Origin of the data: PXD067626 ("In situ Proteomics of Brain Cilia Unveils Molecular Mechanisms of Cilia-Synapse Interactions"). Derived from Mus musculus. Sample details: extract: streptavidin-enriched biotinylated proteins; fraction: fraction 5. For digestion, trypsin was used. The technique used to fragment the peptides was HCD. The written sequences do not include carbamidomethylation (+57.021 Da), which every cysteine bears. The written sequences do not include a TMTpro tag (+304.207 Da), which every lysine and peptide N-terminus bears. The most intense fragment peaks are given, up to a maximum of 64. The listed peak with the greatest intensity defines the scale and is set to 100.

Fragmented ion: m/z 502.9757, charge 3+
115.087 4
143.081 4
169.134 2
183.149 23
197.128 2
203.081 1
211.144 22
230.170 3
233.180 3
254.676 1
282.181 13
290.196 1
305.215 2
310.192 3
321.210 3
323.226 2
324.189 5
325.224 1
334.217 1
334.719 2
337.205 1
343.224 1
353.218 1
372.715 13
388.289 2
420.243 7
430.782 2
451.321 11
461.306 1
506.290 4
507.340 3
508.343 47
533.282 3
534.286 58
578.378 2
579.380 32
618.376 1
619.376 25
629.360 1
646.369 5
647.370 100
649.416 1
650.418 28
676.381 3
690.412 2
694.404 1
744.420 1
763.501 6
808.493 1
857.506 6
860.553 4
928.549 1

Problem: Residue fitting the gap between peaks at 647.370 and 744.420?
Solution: For a gap of 97.050, the match is proline (P), with residue mass 97.053.

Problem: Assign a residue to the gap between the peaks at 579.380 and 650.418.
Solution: The gap is 71.038, which matches alanine (A), residue mass 71.037.

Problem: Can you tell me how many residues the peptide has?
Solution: Number of residues: 9.

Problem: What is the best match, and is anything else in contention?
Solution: DNIPLAAGK
Chance of being right: 99%

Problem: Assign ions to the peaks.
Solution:
115.09 int AA-CO
143.08 int AA
183.15 int IP-CO
211.14 int IP
254.68 y2^2
282.18 int PLA
290.20 y3^2
305.22 cleaved tag
353.22 int PLAA
420.24 b1
430.78 y6^2
451.32 y1
506.29 a2
508.34 y2
534.29 b2
579.38 y3
619.38 a3
629.36 b3-H2O
647.37 b3
650.42 y4
744.42 b4
763.50 y5
857.51 b5
860.55 y6
928.55 b6

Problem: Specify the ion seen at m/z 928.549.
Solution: The signal at m/z 928.549 corresponds to b6, namely the first 6 residues (DNIPLA), charge 1+.

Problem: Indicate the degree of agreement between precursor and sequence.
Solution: The expected m/z is 502.9760, making the error -0.7 ppm.

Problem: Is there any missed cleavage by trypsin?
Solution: No missed cleavages.